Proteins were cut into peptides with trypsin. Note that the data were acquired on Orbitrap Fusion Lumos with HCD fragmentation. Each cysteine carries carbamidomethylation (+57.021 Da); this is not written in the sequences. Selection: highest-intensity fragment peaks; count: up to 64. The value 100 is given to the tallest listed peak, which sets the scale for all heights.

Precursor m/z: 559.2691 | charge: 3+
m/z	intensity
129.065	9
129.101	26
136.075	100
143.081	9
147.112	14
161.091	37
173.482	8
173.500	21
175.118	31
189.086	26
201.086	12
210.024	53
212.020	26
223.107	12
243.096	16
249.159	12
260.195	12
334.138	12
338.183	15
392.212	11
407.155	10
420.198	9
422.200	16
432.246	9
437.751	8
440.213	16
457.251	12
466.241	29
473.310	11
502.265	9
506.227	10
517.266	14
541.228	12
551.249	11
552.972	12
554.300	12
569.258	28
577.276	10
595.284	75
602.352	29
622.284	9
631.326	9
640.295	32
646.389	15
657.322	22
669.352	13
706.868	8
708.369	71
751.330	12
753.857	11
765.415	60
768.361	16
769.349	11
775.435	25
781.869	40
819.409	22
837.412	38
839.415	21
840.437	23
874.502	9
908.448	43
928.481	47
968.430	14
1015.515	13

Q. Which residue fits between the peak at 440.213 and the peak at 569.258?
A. The interval measures 129.045 and matches glutamate (E), residue mass 129.043.

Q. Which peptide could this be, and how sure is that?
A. [-17.0265]-QAKEEAQAEIEQYR
Est. probability: 99%

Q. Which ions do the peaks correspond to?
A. y1 = 175.118, y2 = 338.183, y3 = 466.241, y4 = 595.284, y5 = 708.369, y6 = 837.412, y7 = 908.448, b4 = 440.213, b5 = 569.258, b6 = 640.295, b7 = 768.361, b8++ = 420.198, b9 = 968.430, y4-H2O = 577.276, y6-H2O = 819.409, b4-H2O = 422.200, b5-H2O = 551.249, b6-H2O = 622.284, int EA = 201.086, Y immonium = 136.075
Further peaks fit a co-eluting peptide: TSYYENVIK/2 at m/z 558.78, with y1 = 147.112, b2 = 189.086, y2 = 260.195, y4 = 473.310, y5 = 602.352, y6 = 765.415, y7 = 928.481, y8 = 1015.515